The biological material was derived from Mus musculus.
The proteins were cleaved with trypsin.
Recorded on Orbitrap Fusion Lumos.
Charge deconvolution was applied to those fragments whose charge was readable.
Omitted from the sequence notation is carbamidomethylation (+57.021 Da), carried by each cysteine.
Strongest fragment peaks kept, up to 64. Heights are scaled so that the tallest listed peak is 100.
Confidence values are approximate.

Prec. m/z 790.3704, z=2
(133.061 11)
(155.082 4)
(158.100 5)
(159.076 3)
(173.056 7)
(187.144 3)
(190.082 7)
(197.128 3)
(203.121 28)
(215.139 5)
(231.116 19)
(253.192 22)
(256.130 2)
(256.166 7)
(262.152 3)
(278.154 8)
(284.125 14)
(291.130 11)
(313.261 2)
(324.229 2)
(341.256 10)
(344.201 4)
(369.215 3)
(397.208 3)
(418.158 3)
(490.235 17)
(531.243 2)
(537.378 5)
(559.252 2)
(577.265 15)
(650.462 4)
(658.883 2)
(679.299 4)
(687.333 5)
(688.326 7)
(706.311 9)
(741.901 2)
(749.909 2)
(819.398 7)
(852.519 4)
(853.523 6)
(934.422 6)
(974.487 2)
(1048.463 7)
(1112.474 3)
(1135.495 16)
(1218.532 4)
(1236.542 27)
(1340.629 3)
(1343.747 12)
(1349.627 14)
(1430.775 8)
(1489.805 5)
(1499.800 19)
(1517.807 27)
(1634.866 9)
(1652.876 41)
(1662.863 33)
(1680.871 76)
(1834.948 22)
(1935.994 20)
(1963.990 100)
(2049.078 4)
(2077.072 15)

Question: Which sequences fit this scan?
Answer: MVITSNDIESPDMK
P(correct): 0.99
Could also be: none found

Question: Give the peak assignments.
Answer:
- 278.154: y2
- 490.235: y4
- 577.265: y5
- 706.311: y6
- 819.398: y7
- 934.422: y8
- 1048.463: y9
- 1135.495: y10
- 1236.542: y11
- 1349.627: y12
- 231.116: b2
- 344.201: b3
- 559.252: y5-H2O
- 1218.532: y11-H2O
- 203.121: a2
- 418.158: internal TSND

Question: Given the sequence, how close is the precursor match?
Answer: The error is -0.4 ppm, given a calculated m/z of 790.3707.